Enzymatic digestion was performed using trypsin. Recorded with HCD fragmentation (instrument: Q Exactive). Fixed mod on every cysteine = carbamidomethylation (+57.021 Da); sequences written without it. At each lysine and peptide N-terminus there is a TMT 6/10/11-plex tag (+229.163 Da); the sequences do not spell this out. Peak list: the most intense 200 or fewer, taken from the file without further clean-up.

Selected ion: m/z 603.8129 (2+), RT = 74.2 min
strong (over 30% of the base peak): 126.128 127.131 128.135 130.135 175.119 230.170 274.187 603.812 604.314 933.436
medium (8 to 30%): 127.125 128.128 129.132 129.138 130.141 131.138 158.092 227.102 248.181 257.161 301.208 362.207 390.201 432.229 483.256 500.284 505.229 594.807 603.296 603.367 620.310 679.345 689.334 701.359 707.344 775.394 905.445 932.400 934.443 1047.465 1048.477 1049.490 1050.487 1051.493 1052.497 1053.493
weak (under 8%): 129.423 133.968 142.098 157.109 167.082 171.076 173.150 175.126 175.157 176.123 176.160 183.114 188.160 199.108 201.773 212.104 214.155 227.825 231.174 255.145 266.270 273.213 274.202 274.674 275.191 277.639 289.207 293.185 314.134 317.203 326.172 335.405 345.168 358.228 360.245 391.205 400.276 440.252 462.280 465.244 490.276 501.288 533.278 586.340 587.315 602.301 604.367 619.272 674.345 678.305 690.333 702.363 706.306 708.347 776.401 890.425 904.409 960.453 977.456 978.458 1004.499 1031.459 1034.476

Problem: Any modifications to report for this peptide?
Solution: Modifications to report: none.

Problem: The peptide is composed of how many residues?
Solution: The peptide is 9 residues long.

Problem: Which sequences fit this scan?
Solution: SDTSSPEVR, probability 99%

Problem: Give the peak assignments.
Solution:
126.128	reporter ion
127.125	reporter ion
127.131	reporter ion
128.128	reporter ion
128.135	reporter ion
129.132	reporter ion
129.138	reporter ion
130.135	reporter ion
130.141	reporter ion
131.138	reporter ion
157.109	y1-H2O
158.092	y1-NH3
175.119	y1
176.123	y1 isotope
199.108	int PE-CO
227.102	int PE
230.170	whole tag
231.174	whole tag isotope
257.161	y2-NH3
274.187	y2
275.191	y2 isotope
289.207	a1
314.134	int SPE
317.203	b1
326.172	int PEV
432.229	b2
483.256	y4-NH3
500.284	y4
501.288	y4 isotope
533.278	b3
587.315	y5
594.807	p-H2O++
603.812	p++
604.314	p++ isotope
620.310	b4
674.345	y6
679.345	a5
689.334	b5-H2O
690.333	b5-H2O isotope
707.344	b5
708.347	b5 isotope
775.394	y7
776.401	y7 isotope
890.425	y8
905.445	a7
933.436	b7
934.443	b7 isotope

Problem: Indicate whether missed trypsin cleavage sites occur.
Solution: Zero.

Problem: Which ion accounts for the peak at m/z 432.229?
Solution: The peak at m/z 432.229 comes from b2, that is, the first 2 residues (SD), charge 1+.

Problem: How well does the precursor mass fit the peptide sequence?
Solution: The error is +1.8 ppm relative to the theoretical m/z of 603.8118.